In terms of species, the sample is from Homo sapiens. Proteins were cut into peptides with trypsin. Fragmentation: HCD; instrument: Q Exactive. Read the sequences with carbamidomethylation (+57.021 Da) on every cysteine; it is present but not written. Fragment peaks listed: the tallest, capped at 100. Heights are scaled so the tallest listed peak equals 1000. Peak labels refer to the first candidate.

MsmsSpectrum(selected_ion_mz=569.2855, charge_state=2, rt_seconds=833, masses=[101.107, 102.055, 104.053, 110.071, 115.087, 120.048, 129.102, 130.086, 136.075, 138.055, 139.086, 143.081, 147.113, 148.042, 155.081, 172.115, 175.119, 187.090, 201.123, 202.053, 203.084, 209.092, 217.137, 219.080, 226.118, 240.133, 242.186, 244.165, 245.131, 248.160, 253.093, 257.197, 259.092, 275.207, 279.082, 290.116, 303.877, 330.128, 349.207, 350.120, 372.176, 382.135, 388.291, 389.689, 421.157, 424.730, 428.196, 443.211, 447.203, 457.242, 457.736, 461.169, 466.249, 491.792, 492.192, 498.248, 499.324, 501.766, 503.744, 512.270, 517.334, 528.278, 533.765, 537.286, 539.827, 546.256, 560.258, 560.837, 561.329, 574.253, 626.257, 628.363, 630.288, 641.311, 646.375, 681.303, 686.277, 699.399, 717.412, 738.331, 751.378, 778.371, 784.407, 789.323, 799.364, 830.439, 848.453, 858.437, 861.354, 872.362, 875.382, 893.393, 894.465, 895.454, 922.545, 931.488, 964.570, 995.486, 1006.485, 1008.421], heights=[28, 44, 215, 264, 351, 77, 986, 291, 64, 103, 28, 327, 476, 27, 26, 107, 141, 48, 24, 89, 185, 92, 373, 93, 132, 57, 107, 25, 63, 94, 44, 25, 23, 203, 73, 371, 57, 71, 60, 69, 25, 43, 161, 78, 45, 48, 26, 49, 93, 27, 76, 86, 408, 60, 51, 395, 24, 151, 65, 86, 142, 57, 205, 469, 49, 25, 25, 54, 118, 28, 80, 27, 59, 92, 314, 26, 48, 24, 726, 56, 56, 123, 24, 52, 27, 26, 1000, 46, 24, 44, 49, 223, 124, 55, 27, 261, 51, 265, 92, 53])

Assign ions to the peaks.
848.453 y7, 129.102 y1-H2O, 717.412 y6, 147.113 y1, 537.286 precursor-CH4SO^2, 466.249 y8-CH4SO^2, 498.248 y8^2, 290.116 b3, 115.087 a2, 143.081 b2, 646.375 y5, 130.086 y1-NH3, 995.486 y8, 931.488 y8-CH4SO, 104.053 Imm-M, 533.765 y9^2, 275.207 y2, 203.084 int(MA), 388.291 y3, 501.766 y9-CH4SO^2, 517.334 y4, 226.118 b3-CH4SO, 242.186 int(LK), 219.080 int(AM[Oxidation]), 461.169 int(MAEE), 279.082 int(M[Oxidation]M), 330.128 int(AEE), 350.120 int(AM[Oxidation]M), 492.192 b5, 443.211 int(AEEL), 686.277 b7-CH4SO, 424.730 y7^2, 421.157 b4, 102.055 Imm-E, 101.107 Imm-K, 628.363 y5-H2O, 799.364 b8-CH4SO, 428.196 b5-CH4SO, 830.439 y7-H2O, 372.176 int(EEL), 257.197 y2-H2O, 499.324 y4-H2O, 699.399 y6-H2O, 259.092 int(EE)

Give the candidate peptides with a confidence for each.
AAM[Oxidation]MAEELKK
Assignment confidence: very high
Other contenders: none

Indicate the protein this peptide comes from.
Myosin-2 (MYH2, Q9UKX2), residues 1768 to 1777; the same sequence is also encoded elsewhere (other genes: 8).

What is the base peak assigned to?
At m/z 848.453: y7, corresponding to the last 7 residues (MAEELKK), charge 1+.

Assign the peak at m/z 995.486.
Ion y8 is the peak at m/z 995.486: the last 8 residues (MMAEELKK), charge 1+.

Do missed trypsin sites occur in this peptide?
Uncut after K9; total 1.